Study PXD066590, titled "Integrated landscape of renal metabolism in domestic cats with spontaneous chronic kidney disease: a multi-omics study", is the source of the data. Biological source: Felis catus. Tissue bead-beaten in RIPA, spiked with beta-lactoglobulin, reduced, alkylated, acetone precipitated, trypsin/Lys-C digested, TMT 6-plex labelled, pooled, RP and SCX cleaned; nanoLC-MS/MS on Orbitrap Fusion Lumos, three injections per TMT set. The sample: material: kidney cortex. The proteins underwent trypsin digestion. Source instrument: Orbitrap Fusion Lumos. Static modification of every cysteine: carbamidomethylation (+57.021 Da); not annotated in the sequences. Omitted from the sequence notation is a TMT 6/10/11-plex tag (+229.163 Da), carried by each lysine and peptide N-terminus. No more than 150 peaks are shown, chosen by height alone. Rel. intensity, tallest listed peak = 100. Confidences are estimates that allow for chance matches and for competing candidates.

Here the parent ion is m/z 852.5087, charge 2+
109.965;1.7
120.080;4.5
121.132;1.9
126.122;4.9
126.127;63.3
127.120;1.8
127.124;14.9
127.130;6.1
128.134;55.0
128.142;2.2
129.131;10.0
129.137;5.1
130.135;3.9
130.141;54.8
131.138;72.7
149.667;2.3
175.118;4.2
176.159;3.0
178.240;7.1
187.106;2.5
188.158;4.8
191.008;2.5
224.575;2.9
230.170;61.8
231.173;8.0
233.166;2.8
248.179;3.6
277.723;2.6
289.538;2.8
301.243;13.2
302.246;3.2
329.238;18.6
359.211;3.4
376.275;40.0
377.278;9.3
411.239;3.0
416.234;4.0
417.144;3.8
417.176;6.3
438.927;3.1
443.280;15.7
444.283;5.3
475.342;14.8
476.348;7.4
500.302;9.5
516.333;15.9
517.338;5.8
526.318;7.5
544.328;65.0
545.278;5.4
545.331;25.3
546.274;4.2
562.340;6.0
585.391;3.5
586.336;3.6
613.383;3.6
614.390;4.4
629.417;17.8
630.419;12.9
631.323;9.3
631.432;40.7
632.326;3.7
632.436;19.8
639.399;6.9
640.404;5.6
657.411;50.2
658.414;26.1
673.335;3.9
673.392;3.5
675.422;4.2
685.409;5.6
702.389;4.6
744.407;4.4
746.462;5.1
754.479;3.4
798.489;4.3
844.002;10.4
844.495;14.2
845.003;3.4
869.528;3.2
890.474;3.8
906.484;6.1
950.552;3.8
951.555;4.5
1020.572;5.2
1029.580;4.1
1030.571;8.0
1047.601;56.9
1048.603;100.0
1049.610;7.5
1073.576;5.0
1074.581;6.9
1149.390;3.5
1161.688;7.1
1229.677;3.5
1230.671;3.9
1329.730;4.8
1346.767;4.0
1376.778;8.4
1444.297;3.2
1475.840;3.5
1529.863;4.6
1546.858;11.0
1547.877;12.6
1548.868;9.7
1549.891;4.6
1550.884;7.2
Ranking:
#1 VNTIPGFDGVVK	99%
Modified residues: only the fixed ones
Monoisotopic mass: 1703.0024 Da
Explained intensity: 69%
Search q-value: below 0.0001
Protein match: Propionyl-CoA carboxylase alpha chain, mitochondrial (PCCA, A0ABI7WMW2)
Peak annotations:
ion	m/z
y1	376.275
y2	475.342
y4	631.432
y5	746.462
y7	950.552
y8	1047.601
b1	329.238
b2	443.280
b3	544.328
b4	657.411
b8	1073.576
b10	1229.677
y8-NH3	1030.571
b3-H2O	526.318
b4-H2O	639.399
a1	301.243
a3	516.333
a4	629.417
PGFD internal	417.176
imm(F)	120.080
intact tag	230.170
tag reporter	126.122
tag reporter	126.127
tag reporter	127.120
tag reporter	127.124
tag reporter	127.130
tag reporter	128.134
tag reporter	128.142
tag reporter	129.131
tag reporter	129.137
tag reporter	130.135
tag reporter	130.141
tag reporter	131.138
intact tag+i	231.173
a1+i	302.246
y1+i	377.278
b2+i	444.283
y2+i	476.348
a3+i	517.338
b3+i	545.331
a4+i	630.419
y4+i	632.436
b4-H2O+i	640.404
b4+i	658.414
y7+i	951.555
b10+i	1230.671